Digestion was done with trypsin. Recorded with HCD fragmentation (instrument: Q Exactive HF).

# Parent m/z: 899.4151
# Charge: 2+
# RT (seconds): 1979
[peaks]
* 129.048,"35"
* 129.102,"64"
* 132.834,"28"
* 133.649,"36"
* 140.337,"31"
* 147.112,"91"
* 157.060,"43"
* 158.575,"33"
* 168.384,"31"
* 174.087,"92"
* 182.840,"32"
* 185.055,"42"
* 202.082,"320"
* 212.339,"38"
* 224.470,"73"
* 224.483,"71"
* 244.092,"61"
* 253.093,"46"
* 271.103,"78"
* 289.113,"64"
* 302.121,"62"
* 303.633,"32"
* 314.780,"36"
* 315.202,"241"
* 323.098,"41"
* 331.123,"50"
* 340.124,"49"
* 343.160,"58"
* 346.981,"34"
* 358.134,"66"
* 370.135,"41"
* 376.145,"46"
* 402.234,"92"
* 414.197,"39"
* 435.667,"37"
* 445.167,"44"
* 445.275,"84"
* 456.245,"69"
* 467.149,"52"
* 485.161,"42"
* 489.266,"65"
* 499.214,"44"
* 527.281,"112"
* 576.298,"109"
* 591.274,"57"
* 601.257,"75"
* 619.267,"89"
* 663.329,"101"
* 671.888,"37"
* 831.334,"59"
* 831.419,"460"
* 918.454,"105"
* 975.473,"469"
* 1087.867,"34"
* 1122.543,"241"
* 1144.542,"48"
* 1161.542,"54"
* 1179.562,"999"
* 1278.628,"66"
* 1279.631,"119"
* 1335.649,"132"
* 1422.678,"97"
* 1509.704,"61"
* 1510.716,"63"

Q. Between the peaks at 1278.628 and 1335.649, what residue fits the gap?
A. Taking the difference yields 57.021, in agreement with glycine (G), residue mass 57.021.

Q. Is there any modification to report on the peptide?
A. No.

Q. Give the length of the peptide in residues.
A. 20 residues in total.

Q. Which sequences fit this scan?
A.
1) NSSSSGVGFGSPASSSSPAK: 0.99

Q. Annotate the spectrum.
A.
129.102: y1-H2O
147.112: y1
174.087: a2
185.055: b2-NH3
202.082: b2
271.103: b3-H2O
289.113: b3
315.202: y3
343.160: internal SPAS
358.134: b4-H2O
376.145: b4
402.234: y4
445.167: b5-H2O
489.266: y5
576.298: y6
591.274: a7
601.257: b7-H2O
619.267: b7
663.329: y7
831.419: y9
918.454: y10
975.473: y11
1122.543: y12
1161.542: y13-H2O
1179.562: y13
1278.628: y14
1335.649: y15
1422.678: y16
1509.704: y17
1510.716: y17 M+1

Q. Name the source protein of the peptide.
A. Protein LPA2 (LPA2, F4KDA6, Arabidopsis thaliana), residues 49 to 68 (shared; other genes: 1).